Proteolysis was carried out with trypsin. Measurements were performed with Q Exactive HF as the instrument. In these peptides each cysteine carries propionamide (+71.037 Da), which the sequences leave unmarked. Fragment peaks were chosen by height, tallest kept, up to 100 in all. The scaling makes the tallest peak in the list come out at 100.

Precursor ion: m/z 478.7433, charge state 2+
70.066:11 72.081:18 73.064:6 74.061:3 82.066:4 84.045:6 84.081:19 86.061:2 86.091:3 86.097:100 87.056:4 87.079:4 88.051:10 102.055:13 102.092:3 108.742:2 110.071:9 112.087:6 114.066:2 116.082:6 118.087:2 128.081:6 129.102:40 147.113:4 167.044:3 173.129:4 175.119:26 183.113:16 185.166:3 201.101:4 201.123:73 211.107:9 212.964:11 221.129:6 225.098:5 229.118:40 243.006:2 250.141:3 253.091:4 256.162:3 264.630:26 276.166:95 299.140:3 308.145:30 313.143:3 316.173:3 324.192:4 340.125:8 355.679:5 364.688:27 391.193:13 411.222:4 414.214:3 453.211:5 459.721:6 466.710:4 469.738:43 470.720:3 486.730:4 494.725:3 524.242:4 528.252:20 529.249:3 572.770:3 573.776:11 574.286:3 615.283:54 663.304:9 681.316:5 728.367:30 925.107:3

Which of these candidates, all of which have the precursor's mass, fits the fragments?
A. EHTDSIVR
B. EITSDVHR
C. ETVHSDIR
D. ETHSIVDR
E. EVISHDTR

E, sequence EVISHDTR. The b and y ions that match come to 2 for A, 2 for B, 2 for C, 2 for D and 11 for E.

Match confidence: near certain, 99%
Peak identities:
86.097: imm L/I
276.166: y2
201.123: a2
615.283: y5
469.738: parent-H2O(2+)
229.118: b2
308.145: y5(2+)
728.367: y6
364.688: y6(2+)
264.630: y4(2+)
175.119: y1
528.252: y4
72.081: imm V
391.193: y3
102.055: a1
663.304: b6-H2O
211.107: b2-H2O
110.071: imm H
340.125: int. SHD
112.087: imm R-NH3
84.045: imm E-H2O
453.211: int. ISHD
355.679: y6-H2O(2+)
681.316: b6
225.098: int. SH
253.091: int. HD
324.192: b3-H2O
411.222: b4-H2O
299.140: y5-H2O(2+)
74.061: imm T